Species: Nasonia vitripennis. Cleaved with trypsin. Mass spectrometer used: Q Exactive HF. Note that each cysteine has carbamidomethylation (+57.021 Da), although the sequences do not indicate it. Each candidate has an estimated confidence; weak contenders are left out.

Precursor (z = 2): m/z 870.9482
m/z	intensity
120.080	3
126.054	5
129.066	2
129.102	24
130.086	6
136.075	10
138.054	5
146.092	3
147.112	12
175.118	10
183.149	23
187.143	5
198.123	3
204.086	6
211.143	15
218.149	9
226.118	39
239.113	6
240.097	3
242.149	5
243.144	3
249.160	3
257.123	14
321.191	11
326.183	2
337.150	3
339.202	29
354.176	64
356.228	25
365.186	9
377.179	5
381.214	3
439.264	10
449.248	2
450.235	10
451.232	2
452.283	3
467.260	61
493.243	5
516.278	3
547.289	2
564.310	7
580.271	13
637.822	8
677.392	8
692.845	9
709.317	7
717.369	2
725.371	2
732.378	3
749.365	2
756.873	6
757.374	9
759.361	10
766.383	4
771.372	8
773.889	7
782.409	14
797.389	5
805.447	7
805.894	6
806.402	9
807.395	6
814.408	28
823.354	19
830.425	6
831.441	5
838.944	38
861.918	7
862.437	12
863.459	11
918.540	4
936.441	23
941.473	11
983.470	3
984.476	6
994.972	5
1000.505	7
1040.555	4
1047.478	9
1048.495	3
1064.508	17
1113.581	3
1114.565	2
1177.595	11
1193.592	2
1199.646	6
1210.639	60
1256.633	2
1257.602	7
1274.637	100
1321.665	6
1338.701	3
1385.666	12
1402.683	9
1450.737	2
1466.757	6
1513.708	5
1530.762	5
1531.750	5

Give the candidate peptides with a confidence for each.
LPQQPIQLNESQM[+15.9949]AK
Probability correct: 99%

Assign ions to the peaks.
129.102 = y1-H2O | 130.086 = y1-NH3 | 147.112 = y1 | 183.149 = a2 | 198.123 = internal PQ-CO | 211.143 = b2 | 218.149 = y2 | 226.118 = internal PQ | 242.149 = internal IQ | 257.123 = internal QQ | 321.191 = b3-H2O | 339.202 = b3 | 354.176 = internal PQQ | 365.186 = y3 | 439.264 = a4 | 449.248 = b4-H2O | 450.235 = b4-NH3 | 451.232 = internal PQQP | 452.283 = internal PIQL | 467.260 = b4 | 493.243 = y4 | 516.278 = y5-CH4SO | 547.289 = b5-NH3 | 564.310 = b5 | 580.271 = y5 | 637.822 = y11 2+ | 677.392 = b6 | 692.845 = y12-H2O 2+ | 709.317 = y6 | 756.873 = y13-H2O 2+ | 757.374 = y13-NH3 2+ | 759.361 = y7-CH4SO | 782.409 = y14-CH4SO 2+ | 805.447 = b7 | 805.894 = y14-NH3 2+ | 806.402 = y14-NH3 2+ M+1 | 814.408 = y14 2+ | 823.354 = y7 | 838.944 = p-CH4SO 2+ | 862.437 = p-NH3 2+ | 918.540 = b8 | 936.441 = y8 | 1000.505 = y9-CH4SO | 1047.478 = y9-NH3 | 1064.508 = y9 | 1113.581 = y10-CH4SO | 1177.595 = y10 | 1210.639 = y11-CH4SO | 1256.633 = y11-H2O | 1257.602 = y11-NH3 | 1274.637 = y11 | 1338.701 = y12-CH4SO | 1385.666 = y12-NH3 | 1402.683 = y12 | 1466.757 = y13-CH4SO | 1513.708 = y13-NH3 | 1530.762 = y13

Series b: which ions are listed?
b2, b3, b4, b5, b6, b7 and b8.

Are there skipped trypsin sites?
No.

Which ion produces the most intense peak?
You are looking at y11 at m/z 1274.637, which corresponds to the last 11 residues (PIQLNESQMAK), charge 1+.

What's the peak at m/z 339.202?
That peak, m/z 339.202, is b3: the first 3 residues (LPQ), charge 1+.